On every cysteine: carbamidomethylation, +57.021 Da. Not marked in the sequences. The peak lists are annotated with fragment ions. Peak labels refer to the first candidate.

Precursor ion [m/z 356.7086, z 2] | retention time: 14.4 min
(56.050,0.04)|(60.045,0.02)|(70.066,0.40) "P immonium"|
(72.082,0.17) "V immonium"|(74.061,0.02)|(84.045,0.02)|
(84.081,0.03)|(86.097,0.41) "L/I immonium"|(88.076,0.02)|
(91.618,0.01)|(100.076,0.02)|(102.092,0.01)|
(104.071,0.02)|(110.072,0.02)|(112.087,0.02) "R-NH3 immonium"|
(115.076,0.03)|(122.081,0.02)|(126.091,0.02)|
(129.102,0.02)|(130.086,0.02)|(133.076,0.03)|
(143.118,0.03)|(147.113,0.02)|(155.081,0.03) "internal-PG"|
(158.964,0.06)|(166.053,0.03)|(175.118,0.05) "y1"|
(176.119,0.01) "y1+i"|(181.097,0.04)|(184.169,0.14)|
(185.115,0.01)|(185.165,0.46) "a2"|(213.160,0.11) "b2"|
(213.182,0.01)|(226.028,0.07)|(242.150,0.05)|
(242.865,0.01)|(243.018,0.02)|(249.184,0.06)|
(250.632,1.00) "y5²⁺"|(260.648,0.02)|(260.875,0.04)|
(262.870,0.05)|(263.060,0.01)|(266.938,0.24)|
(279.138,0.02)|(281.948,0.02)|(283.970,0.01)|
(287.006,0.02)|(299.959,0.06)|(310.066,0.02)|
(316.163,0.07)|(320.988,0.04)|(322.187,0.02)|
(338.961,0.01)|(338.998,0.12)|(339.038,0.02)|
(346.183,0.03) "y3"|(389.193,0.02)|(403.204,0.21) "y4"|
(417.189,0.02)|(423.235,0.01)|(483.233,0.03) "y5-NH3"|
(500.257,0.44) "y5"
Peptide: VIPGGNR (confidence 0.80)
Measured neutral mass: 711.403 Da

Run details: The sample comes from Mus musculus. Mice with colitis induced by dextran sodium sulfate were compared with control mice to test how peripheral intestinal inflammation changes cerebrospinal fluid protein composition. Label-free proteomics was run on single-animal CSF samples. Digestion was done with trypsin. The instrument used was Q Exactive.